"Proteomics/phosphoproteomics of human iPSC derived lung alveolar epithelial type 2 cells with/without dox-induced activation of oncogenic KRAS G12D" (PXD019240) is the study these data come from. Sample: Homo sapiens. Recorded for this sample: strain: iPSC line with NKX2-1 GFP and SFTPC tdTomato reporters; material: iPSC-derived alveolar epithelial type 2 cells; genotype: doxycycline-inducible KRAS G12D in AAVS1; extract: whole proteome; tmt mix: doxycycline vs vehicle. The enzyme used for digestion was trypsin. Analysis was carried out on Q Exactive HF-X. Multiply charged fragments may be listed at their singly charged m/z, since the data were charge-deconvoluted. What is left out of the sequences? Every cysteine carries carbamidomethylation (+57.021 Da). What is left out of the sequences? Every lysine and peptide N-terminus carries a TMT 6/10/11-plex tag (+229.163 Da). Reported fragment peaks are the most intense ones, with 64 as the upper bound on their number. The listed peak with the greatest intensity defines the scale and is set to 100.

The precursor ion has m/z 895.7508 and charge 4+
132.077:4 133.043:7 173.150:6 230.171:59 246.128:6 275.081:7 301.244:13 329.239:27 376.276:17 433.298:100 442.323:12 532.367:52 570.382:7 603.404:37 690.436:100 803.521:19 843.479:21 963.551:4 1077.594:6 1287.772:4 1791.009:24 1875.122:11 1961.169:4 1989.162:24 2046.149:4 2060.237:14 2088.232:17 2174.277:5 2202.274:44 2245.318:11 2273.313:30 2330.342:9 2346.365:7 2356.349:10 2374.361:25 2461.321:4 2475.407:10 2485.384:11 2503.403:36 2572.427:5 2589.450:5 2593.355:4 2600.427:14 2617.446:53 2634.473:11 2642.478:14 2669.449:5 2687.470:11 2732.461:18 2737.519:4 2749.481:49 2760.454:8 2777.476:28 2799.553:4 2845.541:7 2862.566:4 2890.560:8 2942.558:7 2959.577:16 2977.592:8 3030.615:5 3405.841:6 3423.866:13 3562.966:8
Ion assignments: 133.043 -> immonium C(cam) | 230.171 -> whole tag | 275.081 -> internal NC | 301.244 -> a1 | 329.239 -> b1 | 376.276 -> y1 | 433.298 -> y2 | 442.323 -> b2 | 532.367 -> y3 | 570.382 -> b3 | 603.404 -> y4 | 690.436 -> y5 | 803.521 -> y6 | 843.479 -> b6 | 963.551 -> y7 | 1077.594 -> y8 | 1287.772 -> b8 | 1875.122 -> b11 | 1961.169 -> a12 | 1989.162 -> b12 | 2060.237 -> a13 | 2088.232 -> b13 | 2174.277 -> a14 | 2202.274 -> b14 | 2245.318 -> a15 | 2273.313 -> b15 | 2346.365 -> a16 | 2356.349 -> b16-H2O | 2374.361 -> b16 | 2475.407 -> a17 | 2485.384 -> b17-H2O | 2503.403 -> b17 | 2589.450 -> a18 | 2600.427 -> b18-NH3 | 2617.446 -> b18 | 2737.519 -> y19 | 2749.481 -> a19 | 2760.454 -> b19-NH3 | 2777.476 -> b19 | 2862.566 -> a20 | 2890.560 -> b20 | 2959.577 -> b21-H2O | 2977.592 -> b21 | 3030.615 -> b22-H2O
Matches:
1. VIQSADSKTKENVNATENCISAVGK (0.99)
Formula: C141[13C]16H267N37[15N]4O50S; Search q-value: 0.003; Precursor neutral mass: 3578.974 Da; Residues the ladder does not order: S4-D6, S7-K8, T9-E11